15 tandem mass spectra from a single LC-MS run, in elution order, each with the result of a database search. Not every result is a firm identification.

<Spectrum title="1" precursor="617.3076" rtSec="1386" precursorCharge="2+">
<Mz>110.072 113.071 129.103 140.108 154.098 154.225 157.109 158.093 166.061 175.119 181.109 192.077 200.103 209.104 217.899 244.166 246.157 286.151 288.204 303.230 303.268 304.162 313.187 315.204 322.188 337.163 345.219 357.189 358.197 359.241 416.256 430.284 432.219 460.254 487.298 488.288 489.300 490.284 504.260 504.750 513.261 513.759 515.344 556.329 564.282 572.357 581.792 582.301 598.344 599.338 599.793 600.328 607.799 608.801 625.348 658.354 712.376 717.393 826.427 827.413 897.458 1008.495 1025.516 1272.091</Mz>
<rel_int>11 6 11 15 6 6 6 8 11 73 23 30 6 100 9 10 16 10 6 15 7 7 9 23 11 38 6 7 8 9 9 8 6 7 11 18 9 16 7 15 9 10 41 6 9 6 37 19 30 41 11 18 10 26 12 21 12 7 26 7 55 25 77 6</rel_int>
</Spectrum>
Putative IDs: {"AHQANSHK[Propionyl]ER": "probable"}
Bond coverage: 9 of 9
Organism: Homo sapiens
Peak labels: 175.119: y1, 304.162: y2, 488.288: y3, 625.348: y4, 712.376: y5, 826.427: y6, 897.458: y7, 1025.516: y8, 513.261: y8++, 581.792: y9++, 209.104: b2, 337.163: b3, 157.109: y1-H2O, 158.093: y1-NH3, 286.151: y2-H2O, 1008.495: y8-NH3, 504.260: y8-H2O++, 504.750: y8-NH3++, 181.109: a2, 608.801: p-NH3++, 200.103: internal QA, 322.188: internal HK[Propionyl], 110.072: imm. H, 513.759: y8++ 13C

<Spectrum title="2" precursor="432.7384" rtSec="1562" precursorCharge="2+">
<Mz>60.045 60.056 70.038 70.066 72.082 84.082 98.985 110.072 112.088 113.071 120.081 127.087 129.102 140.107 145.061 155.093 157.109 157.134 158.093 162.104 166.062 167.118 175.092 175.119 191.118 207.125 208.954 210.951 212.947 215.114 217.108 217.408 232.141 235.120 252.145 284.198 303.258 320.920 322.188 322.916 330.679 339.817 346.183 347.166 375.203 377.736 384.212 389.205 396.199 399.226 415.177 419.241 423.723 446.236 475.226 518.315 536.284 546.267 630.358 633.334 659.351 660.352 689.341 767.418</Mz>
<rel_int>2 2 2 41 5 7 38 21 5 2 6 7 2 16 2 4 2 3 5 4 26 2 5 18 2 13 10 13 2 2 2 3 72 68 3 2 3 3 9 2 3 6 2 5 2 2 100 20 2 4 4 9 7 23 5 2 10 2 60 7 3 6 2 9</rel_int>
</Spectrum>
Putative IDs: {"PHK[Propionyl]VDGR": "probable"}
Bond coverage: 6 of 6
Peak labels: 175.119: y1, 232.141: y2, 347.166: y3, 446.236: y4, 630.358: y5, 767.418: y6, 384.212: y6++, 235.120: b2, 419.241: b3, 518.315: b4, 633.334: b5, 157.109: y1-H2O, 158.093: y1-NH3, 215.114: y2-NH3, 217.108: b2-H2O, 207.125: a2, 284.198: internal K[Propionyl]V, 322.188: internal HK[Propionyl], 399.226: internal K[Propionyl]VD, 536.284: internal HK[Propionyl]VD, 70.066: imm. P, 72.082: imm. V, 110.072: imm. H, 112.088: imm. R-NH3

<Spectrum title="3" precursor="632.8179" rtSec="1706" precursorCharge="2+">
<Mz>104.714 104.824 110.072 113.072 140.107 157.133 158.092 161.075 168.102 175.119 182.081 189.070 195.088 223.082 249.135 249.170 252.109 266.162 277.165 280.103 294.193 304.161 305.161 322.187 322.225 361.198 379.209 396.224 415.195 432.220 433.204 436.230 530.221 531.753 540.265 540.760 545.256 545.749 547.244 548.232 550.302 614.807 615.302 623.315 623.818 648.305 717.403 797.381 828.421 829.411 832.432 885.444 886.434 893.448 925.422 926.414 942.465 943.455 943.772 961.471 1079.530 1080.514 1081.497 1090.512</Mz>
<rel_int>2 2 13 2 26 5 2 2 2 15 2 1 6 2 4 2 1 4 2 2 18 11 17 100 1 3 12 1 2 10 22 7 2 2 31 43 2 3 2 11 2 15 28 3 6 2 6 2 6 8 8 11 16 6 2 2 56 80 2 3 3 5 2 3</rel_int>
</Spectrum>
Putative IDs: {"K[Propionyl]HGGPK[Propionyl]DEER": "probable"}
Bond coverage: 8 of 9
Organism: Homo sapiens
Peak labels: 175.119: y1, 304.161: y2, 433.204: y3, 548.232: y4, 829.411: y6, 886.434: y7, 943.455: y8, 1080.514: y9, 540.760: y9++, 322.187: b2, 379.209: b3, 436.230: b4, 717.403: b6, 832.432: b7, 961.471: b8, 1090.512: b9, 158.092: y1-NH3, 415.195: y3-H2O, 530.221: y4-H2O, 925.422: y8-H2O, 926.414: y8-NH3, 531.753: y9-H2O++, 305.161: b2-NH3, 361.198: b3-H2O, 157.133: a1, 294.193: a2, 623.818: p-H2O++, 195.088: internal HG, 252.109: internal HGG, 396.224: internal GGPK[Propionyl], 110.072: imm. H

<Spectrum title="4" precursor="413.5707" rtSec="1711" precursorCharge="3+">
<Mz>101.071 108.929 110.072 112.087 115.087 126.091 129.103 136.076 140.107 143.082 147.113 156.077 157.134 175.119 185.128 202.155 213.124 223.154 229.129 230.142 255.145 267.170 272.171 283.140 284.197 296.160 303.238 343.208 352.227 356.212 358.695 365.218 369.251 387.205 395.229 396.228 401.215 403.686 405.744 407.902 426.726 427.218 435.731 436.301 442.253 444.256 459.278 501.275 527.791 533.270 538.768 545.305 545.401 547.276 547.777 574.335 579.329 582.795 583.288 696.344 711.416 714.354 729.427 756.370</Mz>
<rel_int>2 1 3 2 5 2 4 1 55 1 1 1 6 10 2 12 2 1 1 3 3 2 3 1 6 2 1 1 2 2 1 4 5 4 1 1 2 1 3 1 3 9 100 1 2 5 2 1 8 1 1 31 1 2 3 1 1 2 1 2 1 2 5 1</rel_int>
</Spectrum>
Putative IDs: {"K[Propionyl]K[Propionyl]PGQEGARR": "probable"}
Bond coverage: 6 of 9
Organism: Homo sapiens
Peak labels: 175.119: y1, 459.278: y4, 230.142: y4++, 358.695: y6++, 387.205: y7++, 435.731: y8++, 527.791: y9++, 369.251: b2, 185.128: b2++, 442.253: y4-NH3, 756.370: y7-NH3, 426.726: y8-H2O++, 427.218: y8-NH3++, 352.227: b2-NH3, 157.134: a1, 283.140: internal PGQ, 101.071: imm. Q, 112.087: imm. R-NH3

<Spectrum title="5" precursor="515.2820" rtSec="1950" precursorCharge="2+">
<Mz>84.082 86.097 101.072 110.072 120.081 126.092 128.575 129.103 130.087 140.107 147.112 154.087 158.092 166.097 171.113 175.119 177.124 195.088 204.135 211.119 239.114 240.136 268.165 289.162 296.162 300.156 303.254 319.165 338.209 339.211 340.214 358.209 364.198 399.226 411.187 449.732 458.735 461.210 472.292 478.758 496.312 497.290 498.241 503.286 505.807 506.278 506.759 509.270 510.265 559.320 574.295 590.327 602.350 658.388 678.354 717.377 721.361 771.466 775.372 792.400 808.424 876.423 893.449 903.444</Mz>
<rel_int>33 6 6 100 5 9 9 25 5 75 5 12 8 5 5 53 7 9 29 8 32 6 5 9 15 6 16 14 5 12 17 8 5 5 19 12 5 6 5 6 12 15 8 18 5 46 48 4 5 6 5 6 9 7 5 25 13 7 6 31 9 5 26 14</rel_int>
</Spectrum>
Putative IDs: {"QK[Propionyl]DVK[Propionyl]DGK": "probable"}
Bond coverage: 6 of 7
Organism: Homo sapiens
Peak labels: 147.112: y1, 204.135: y2, 319.165: y3, 503.286: y4, 602.350: y5, 717.377: y6, 129.103: y1-H2O, 130.087: y1-NH3, 296.162: b2-NH3, 411.187: b3-NH3, 509.270: b4-H2O, 510.265: b4-NH3, 808.424: b6-H2O, 101.072: a1, 506.278: p-H2O++, 399.226: internal K[Propionyl]DV, 84.082: imm. K-NH3

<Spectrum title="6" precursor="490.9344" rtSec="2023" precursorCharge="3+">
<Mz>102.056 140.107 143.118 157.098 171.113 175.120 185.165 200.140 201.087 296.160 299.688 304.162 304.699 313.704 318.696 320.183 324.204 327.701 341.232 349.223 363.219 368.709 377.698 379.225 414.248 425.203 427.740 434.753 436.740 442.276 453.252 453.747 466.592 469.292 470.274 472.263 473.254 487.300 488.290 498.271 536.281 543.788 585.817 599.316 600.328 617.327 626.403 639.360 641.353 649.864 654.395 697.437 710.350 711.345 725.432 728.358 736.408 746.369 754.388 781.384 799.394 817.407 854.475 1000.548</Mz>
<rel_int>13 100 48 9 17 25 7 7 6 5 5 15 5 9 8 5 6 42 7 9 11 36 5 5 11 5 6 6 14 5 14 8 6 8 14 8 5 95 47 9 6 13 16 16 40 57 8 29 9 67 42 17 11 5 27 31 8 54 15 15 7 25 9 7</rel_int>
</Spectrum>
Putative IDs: {"QK[Propionyl]LIDAEEEK[Propionyl]R": "uncertain"}
Peak labels: 175.120: y1, 488.290: y3, 617.327: y4, 746.369: y5, 817.407: y6, 157.098: b2++, 654.395: b5, 327.701: b5++, 725.432: b6, 363.219: b6++, 854.475: b7, 427.740: b7++, 341.232: y2-H2O, 470.274: y3-H2O, 599.316: y4-H2O, 728.358: y5-H2O, 799.394: y6-H2O, 296.160: b2-NH3, 318.696: b5-H2O++, 697.437: a6, 102.056: imm. E

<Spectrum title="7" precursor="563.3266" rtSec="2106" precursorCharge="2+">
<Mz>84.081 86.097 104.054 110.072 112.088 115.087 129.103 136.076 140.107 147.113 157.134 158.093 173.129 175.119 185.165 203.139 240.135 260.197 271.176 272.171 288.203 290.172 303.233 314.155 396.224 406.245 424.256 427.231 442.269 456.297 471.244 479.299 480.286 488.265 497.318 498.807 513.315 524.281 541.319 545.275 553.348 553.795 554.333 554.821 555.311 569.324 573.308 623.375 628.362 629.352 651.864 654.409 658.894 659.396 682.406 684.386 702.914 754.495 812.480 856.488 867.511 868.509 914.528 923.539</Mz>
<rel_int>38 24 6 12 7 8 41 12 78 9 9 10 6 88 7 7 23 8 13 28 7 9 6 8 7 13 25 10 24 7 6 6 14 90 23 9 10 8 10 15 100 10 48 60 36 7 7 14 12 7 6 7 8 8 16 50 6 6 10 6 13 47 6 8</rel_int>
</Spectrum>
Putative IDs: {"EKK[Propionyl]MPK[Propionyl]PR": "probable"}
Bond coverage: 7 of 7
Organism: Homo sapiens
Peak labels: 175.119: y1, 272.171: y2, 456.297: y3, 553.348: y4, 684.386: y5, 868.509: y6, 498.807: y7++, 442.269: b3, 573.308: b4, 158.093: y1-NH3, 240.135: b2-H2O, 424.256: b3-H2O, 554.821: p-NH3++, 541.319: internal KK[Propionyl]MP, 84.081: imm. K-NH3, 104.054: imm. M, 112.088: imm. R-NH3

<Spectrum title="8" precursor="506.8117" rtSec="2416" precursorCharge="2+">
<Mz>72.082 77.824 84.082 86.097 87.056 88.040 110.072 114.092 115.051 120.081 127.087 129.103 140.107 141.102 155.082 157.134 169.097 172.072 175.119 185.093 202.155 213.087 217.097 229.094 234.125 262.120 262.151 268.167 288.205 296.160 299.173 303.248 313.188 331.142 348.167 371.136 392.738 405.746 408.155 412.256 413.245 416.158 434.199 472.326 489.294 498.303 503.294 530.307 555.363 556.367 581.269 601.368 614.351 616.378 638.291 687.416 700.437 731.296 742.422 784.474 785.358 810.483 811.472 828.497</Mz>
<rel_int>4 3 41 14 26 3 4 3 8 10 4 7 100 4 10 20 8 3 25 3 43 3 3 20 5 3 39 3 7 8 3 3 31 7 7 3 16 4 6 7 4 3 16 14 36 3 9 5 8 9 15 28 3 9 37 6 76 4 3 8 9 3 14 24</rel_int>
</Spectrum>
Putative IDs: {"K[Propionyl]QVEK[Propionyl]IR": "probable"}
Bond coverage: 6 of 6
Peak labels: 175.119: y1, 288.205: y2, 472.326: y3, 601.368: y4, 700.437: y5, 828.497: y6, 313.188: b2, 412.256: b3, 810.483: y6-H2O, 811.472: y6-NH3, 405.746: y6-H2O++, 296.160: b2-NH3, 262.151: b4-H2O++, 157.134: a1, 498.303: p-NH3++, 72.082: imm. V, 86.097: imm. L/I

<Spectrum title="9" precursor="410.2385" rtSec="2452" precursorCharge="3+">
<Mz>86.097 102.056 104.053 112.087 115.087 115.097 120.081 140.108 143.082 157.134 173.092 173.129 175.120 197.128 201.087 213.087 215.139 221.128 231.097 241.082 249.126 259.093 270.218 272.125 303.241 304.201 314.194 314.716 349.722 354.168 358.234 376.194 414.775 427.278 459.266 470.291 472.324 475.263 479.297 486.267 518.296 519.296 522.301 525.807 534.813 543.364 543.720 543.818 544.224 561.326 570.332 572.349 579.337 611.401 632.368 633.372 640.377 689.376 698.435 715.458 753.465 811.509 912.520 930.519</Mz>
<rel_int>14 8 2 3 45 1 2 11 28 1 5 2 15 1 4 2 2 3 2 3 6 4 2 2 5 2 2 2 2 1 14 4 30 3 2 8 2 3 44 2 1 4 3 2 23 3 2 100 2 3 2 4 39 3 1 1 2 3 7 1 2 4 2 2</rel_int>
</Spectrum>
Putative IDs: {"AAEELSK[Propionyl]LRR": "probable"}
Bond coverage: 7 of 9
Organism: Homo sapiens
Peak labels: 175.120: y1, 314.716: y4++, 715.458: y5, 358.234: y5++, 414.775: y6++, 479.297: y7++, 543.818: y8++, 579.337: y9++, 143.082: b2, 272.125: b3, 314.194: y2-NH3, 427.278: y3-NH3, 611.401: y4-NH3, 698.435: y5-NH3, 349.722: y5-NH3++, 470.291: y7-H2O++, 534.813: y8-H2O++, 570.332: y9-H2O++, 115.087: a2, 173.092: internal AE-CO, 201.087: internal AE, 231.097: internal EE-CO, 241.082: internal EE-H2O, 259.093: internal EE, 86.097: imm. L/I, 102.056: imm. E, 112.087: imm. R-NH3

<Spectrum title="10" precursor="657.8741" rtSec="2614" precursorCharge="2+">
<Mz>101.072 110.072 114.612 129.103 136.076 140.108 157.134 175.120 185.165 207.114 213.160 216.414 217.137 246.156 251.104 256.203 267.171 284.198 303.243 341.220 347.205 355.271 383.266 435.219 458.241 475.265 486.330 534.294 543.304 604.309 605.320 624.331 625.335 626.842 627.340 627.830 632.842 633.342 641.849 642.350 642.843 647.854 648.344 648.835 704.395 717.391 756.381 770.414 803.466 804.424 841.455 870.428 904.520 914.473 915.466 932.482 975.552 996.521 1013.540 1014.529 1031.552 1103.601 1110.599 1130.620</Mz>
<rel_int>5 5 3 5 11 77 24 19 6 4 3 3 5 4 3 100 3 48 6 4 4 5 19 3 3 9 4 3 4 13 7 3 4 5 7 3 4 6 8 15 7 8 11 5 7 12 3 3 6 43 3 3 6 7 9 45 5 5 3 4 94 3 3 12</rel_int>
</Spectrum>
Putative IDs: {"K[Propionyl]VVQSLEQTAR": "probable"}
Bond coverage: 10 of 10
Organism: Homo sapiens
Peak labels: 175.120: y1, 246.156: y2, 347.205: y3, 475.265: y4, 604.309: y5, 717.391: y6, 804.424: y7, 932.482: y8, 1031.552: y9, 1130.620: y10, 284.198: b2, 383.266: b3, 458.241: y4-NH3, 914.473: y8-H2O, 1013.540: y9-H2O, 1014.529: y9-NH3, 267.171: b2-NH3, 157.134: a1, 256.203: a2, 355.271: a3, 101.072: imm. Q

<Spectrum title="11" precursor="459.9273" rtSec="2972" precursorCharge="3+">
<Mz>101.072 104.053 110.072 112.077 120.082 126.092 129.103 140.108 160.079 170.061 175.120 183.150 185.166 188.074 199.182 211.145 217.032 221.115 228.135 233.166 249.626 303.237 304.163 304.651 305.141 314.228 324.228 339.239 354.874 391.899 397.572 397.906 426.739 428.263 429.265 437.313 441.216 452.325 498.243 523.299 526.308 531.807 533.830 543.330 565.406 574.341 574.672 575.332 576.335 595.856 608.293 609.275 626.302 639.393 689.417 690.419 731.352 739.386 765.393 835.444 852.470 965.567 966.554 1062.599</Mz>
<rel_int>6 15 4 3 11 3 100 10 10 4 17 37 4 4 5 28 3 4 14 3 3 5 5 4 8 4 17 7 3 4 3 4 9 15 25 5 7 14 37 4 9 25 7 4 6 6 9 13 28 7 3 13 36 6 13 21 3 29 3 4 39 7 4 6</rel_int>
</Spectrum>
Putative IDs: {"MK[Propionyl]PILLQGHER": "favoured"}
Peak labels: 175.120: y1, 304.163: y2, 221.115: y3++, 498.243: y4, 249.626: y4++, 626.302: y5, 739.386: y6, 852.470: y7, 426.739: y7++, 1062.599: y9, 531.807: y9++, 354.874: y9+++, 526.308: b4, 639.393: b5, 608.293: y5-H2O, 609.275: y5-NH3, 304.651: y5-H2O++, 305.141: y5-NH3++, 835.444: y7-NH3, 523.299: y9-NH3++, 324.228: internal PIL, 437.313: internal PILL, 101.072: imm. Q, 104.053: imm. M, 110.072: imm. H

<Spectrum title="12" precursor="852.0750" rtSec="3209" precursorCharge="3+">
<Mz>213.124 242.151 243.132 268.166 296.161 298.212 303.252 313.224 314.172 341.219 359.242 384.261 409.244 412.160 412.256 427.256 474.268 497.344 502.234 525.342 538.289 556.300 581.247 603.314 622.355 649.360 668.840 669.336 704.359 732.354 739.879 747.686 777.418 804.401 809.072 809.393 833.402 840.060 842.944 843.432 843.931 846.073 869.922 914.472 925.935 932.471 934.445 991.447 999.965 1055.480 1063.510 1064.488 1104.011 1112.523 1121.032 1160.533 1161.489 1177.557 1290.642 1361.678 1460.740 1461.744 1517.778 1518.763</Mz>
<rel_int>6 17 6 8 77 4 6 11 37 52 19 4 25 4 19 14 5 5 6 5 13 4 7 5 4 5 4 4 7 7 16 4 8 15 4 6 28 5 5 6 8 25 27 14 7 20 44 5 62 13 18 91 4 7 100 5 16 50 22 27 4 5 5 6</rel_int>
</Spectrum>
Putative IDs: {"EK[Propionyl]LEMEMEAARHEHQVMLMR": "probable"}
Bond coverage: 12 of 19
Organism: Homo sapiens
Peak labels: 649.360: y5, 777.418: y6, 914.472: y7, 668.840: y10++, 704.359: y11++, 739.879: y12++, 804.401: y13++, 869.922: y14++, 934.445: y15++, 999.965: y16++, 1064.488: y17++, 1121.032: y18++, 747.686: y18+++, 314.172: b2, 427.256: b3, 556.300: b4, 1460.740: y12-H2O, 925.935: y15-NH3++, 991.447: y16-NH3++, 1055.480: y17-H2O++, 1112.523: y18-NH3++, 296.161: b2-H2O, 409.244: b3-H2O, 538.289: b4-H2O, 669.336: b5-H2O, 846.073: p-H2O+++, 298.212: internal K[Propionyl]L, 1461.744: y12-H2O 13C

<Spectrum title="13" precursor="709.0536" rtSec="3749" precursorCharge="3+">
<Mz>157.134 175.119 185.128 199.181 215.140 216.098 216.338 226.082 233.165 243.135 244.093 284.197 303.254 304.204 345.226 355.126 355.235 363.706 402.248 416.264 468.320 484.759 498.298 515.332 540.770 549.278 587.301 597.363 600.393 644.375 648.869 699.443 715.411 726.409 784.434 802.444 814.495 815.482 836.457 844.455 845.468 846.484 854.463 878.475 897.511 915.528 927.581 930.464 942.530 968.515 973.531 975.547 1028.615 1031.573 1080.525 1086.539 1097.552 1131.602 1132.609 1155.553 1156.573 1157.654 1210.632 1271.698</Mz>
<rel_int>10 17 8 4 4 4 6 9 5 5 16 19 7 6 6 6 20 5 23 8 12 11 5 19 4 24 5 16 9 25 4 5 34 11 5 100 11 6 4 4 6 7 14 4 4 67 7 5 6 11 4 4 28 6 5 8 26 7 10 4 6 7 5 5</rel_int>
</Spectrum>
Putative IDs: {"VK[Propionyl]ALEEQNELLSAELGGLR": "favoured"}
Peak labels: 175.119: y1, 345.226: y3, 402.248: y4, 515.332: y5, 644.375: y6, 715.411: y7, 802.444: y8, 915.528: y9, 1028.615: y10, 1157.654: y11, 1271.698: y12, 284.197: b2, 355.235: b3, 468.320: b4, 597.363: b5, 726.409: b6, 363.706: b6++, 854.463: b7, 968.515: b8, 484.759: b8++, 1097.552: b9, 549.278: b9++, 1210.632: b10, 784.434: y8-H2O, 897.511: y9-H2O, 836.457: b7-H2O, 1080.525: b9-NH3, 540.770: b9-NH3++, 157.134: internal AL-CO, 185.128: internal AL, 215.140: internal LE-CO, 216.098: internal NE-CO, 226.082: internal NE-H2O, 243.135: internal LE, 244.093: internal NE

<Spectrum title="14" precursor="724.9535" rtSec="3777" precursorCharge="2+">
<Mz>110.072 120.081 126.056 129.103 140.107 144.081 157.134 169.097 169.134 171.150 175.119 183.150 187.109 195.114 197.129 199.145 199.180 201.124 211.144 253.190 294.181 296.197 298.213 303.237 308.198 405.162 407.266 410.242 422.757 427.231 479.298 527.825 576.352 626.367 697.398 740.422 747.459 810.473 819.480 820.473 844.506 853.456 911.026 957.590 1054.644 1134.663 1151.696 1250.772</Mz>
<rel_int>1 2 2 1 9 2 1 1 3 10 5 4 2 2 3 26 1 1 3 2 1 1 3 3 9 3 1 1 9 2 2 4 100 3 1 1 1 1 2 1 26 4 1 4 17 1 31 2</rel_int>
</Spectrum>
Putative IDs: {"VVVPPLPGK[Propionyl]AFLR": "probable"}
Bond coverage: 7 of 12
Organism: Homo sapiens
Peak labels: 175.119: y1, 747.459: y6, 844.506: y7, 422.757: y7++, 957.590: y8, 479.298: y8++, 1054.644: y9, 527.825: y9++, 1151.696: y10, 576.352: y10++, 1250.772: y11, 199.145: b2, 298.213: b3, 1134.663: y10-NH3, 171.150: a2, 169.134: internal VP-CO, 183.150: internal PL-CO, 195.114: internal PP, 197.129: internal VP, 211.144: internal PL, 294.181: internal VPP, 296.197: internal VVP, 308.198: internal PPL, 407.266: internal VPPL, 410.242: internal PGK[Propionyl]A, 120.081: imm. F

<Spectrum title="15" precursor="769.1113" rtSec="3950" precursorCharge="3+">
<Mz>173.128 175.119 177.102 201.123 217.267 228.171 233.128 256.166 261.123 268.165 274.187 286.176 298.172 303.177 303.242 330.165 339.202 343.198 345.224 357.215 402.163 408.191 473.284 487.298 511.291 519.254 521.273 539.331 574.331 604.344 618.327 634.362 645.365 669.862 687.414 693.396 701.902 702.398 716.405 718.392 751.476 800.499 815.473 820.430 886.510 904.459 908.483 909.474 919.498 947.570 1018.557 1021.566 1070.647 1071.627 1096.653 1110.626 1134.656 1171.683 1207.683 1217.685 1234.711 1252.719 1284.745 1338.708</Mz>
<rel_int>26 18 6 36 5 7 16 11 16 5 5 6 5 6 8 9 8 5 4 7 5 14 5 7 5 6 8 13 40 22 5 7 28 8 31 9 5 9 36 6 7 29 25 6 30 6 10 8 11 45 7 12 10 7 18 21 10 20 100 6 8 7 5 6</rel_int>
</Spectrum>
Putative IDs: {"QPSLK[Propionyl]RSLMPYFLLTQAVR isolated at M+1": "probable"}
Bond coverage: 11 of 18
Organism: Homo sapiens
Peak labels: 175.119: y1, 274.187: y2, 345.224: y3, 473.284: y4, 574.331: y5, 687.414: y6, 800.499: y7, 947.570: y8, 1110.626: y9, 1207.683: y10, 604.344: y10++, 669.862: y11++, 343.198: internal LTQ, 408.191: internal PYF, 521.273: internal PYFL, 634.362: internal PYFLL

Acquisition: Species sampled: Homo sapiens. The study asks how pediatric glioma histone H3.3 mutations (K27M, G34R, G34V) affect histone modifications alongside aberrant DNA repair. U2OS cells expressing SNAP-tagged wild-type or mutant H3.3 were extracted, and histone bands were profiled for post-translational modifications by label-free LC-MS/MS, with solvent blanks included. The sample: strain: U2OS; material: cells (histone gel bands from total extract). Proteolytic enzyme: trypsin. MS/MS on Q Exactive HF, fragmentation by HCD.